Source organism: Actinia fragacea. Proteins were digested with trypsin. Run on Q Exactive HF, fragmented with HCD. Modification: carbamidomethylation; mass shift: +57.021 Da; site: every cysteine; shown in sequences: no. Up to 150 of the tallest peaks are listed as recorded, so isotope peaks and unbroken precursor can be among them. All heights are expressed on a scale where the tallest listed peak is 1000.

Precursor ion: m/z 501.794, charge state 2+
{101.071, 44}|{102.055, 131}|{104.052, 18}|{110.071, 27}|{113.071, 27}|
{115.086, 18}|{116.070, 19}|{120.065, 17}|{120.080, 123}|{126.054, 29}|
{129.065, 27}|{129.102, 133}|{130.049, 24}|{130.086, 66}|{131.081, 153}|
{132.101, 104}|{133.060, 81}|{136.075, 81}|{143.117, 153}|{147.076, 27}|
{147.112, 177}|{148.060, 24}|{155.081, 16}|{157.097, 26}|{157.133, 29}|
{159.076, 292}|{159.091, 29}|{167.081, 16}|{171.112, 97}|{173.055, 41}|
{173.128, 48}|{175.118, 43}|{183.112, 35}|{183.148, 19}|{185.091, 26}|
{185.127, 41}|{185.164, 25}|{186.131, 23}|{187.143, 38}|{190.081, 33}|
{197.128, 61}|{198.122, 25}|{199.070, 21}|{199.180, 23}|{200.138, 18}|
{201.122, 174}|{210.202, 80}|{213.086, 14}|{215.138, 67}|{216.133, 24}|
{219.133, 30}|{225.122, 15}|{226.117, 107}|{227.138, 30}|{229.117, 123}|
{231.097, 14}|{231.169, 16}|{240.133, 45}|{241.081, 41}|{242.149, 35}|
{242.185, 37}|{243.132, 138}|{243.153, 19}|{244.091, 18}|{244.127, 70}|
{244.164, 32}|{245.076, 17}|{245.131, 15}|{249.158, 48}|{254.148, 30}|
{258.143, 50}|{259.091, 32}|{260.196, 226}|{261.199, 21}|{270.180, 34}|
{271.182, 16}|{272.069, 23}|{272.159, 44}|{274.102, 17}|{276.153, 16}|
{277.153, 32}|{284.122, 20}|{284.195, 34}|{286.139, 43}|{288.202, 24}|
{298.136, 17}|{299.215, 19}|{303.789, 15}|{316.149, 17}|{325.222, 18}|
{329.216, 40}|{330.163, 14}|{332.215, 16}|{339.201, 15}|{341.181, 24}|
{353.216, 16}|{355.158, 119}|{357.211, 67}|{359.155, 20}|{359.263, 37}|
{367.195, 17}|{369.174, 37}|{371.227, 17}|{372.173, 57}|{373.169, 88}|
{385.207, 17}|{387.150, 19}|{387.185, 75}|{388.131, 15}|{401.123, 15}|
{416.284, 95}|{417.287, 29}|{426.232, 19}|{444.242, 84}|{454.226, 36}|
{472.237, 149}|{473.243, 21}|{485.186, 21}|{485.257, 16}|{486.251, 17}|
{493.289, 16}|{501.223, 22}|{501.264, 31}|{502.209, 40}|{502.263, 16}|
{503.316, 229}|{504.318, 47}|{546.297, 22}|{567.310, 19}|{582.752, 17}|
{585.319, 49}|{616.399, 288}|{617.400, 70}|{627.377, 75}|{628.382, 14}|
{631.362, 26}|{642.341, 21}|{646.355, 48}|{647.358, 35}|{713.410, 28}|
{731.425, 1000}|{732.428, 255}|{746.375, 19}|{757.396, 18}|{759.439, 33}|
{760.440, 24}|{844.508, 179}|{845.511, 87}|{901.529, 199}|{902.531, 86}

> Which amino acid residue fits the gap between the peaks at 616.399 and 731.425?
Between the peaks lies a gap of 115.026, matching aspartate (D), for which the residue mass is 115.027.

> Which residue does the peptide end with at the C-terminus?
K = lysine.

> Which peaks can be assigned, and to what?
y1 +K at 147.112, y2 +L at 260.196, y3 +V at 359.263, y4 +G at 416.284, y6 +LS at 616.399, y7 +D at 731.425, y8 +I at 844.508, y9 +G at 901.529, b2 +TG at 159.076, b3 +I at 272.159, b4 +D at 387.185, y1-H2O at 129.102, y1-NH3 at 130.086, y2-H2O at 242.185, y7-H2O at 713.410, y7-H2O^2+ at 357.211, b3-H2O at 254.148, b4-H2O at 369.174, a2 at 131.081, a3 at 244.164, int GI-CO at 143.117, int GV at 157.097, int GI at 171.112, int LS-CO at 173.128, int LS-H2O at 183.112, int LS at 201.122, int SGV-H2O at 226.117, int ID at 229.117, int LSG-H2O at 240.133, int SGV at 244.127, int LSG at 258.143, int GVL at 270.180, int GID at 286.139, int DLS-H2O at 298.136, int DLS at 316.149, int DLSG at 373.169, int SGV M+1 at 245.131, y2 M+1 at 261.199, y4 M+1 at 417.287, y6 M+1 at 617.400, y7 M+1 at 732.428, y8 M+1 at 845.511, y9 M+1 at 902.531

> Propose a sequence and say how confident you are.
* TGIDLSGVLK (prob. 99%)